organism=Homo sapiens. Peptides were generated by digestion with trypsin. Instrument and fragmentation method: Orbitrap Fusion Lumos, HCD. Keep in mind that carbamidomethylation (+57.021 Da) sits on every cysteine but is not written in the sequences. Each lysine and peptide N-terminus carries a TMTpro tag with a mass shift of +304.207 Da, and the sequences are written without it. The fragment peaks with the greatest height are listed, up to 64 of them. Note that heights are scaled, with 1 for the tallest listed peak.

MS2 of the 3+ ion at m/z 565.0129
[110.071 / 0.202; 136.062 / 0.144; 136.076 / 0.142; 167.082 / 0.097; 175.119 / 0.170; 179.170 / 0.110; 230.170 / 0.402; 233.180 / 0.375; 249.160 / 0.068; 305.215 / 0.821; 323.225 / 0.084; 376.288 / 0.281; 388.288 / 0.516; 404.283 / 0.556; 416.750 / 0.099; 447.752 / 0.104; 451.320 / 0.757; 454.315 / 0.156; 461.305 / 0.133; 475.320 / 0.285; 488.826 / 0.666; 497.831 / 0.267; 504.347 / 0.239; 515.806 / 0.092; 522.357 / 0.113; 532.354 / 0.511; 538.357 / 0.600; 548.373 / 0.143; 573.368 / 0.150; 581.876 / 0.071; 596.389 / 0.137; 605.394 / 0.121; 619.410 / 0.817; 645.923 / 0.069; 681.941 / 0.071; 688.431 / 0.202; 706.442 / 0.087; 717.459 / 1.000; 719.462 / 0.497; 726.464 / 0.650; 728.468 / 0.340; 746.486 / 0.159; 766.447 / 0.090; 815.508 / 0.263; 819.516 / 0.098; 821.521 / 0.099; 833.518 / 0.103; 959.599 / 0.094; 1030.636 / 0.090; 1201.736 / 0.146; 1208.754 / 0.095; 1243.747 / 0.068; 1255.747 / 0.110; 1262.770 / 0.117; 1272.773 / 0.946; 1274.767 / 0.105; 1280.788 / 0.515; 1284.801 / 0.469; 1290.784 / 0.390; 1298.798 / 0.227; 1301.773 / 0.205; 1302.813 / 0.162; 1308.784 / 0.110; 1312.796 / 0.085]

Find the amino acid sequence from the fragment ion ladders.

The precursor's neutral mass is 1692.017 Da, given m/z 565.0129 and charge 3+.

y-ion ladder, read starting at the C-terminus, from H2O plus a proton (19.018):
y1 451.320: +432.302 = K(+304.21)
y2 522.357: +71.037 = A
y3 619.410: +97.053 = P
Step from the last y ion to MH+: 1073.61 = a gap, not read here

b series read N-terminus first; origin at a proton (1.007):
b1 404.283: +403.276 = V with the terminal +304.21
b2 475.320: +71.037 = A

Across the two ladders, b 475.320 to the complement of y 619.410: 599.30 = a gap, not read here

So far the sequence reads VA<599.30>PAK, with masses in place of the unread parts.

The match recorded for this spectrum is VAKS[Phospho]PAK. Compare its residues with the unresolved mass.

The gap of 599.30 is K[TMTpro]S[Phospho], calculated 599.300.
Whole peptide: calculated 1692.016 Da, measured 1692.017.

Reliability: 99%
Peaks accounted for: whole tag at 305.215 | a1 at 376.288 | b1 at 404.283 | y1 at 451.320 | b3^2+ at 454.315 | b2 at 475.320 | b4-H3PO4^2+ at 488.826 | y2-H2O at 504.347 | y2 at 522.357 | precursor-H3PO4^3+ at 532.354 | y6-H3PO4^2+ at 596.389 | y3 at 619.410 | y4-H3PO4 at 688.431